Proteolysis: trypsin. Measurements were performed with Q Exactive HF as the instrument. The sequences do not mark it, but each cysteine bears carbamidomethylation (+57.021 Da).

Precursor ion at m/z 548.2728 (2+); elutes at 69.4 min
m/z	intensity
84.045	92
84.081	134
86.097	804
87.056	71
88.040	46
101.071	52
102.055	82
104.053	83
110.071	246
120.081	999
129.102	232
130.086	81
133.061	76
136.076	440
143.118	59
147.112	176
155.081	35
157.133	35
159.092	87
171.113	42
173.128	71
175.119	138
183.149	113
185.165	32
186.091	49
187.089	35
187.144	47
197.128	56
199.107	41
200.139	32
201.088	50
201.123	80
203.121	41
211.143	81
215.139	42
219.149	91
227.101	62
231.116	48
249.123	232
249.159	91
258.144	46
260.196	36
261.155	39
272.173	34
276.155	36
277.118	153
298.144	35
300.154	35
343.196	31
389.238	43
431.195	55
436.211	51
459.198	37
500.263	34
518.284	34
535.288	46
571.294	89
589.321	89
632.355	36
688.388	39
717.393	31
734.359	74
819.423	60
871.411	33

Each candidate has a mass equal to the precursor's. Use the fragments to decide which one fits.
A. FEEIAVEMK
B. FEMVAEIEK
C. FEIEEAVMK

Option B.

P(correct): 0.99
Assignments:
ion	m/z
y1	147.11
y2	276.16
y3	389.24
y4	518.28
y5	589.32
y6	688.39
y7	819.42
b2	277.12
y1-H2O	129.10
y1-NH3	130.09
y2-H2O	258.14
y4-H2O	500.26
a2	249.12
internal-VA-CO	143.12
internal-VA	171.11
internal-AE	201.09
internal-MV-CO	203.12
internal-MV	231.12
internal-VAE	300.15
internal-EMVA	431.20
immonium E-H2O	84.05
immonium K-NH3	84.08
immonium L/I	86.10
immonium E	102.06
immonium M	104.05
immonium F	120.08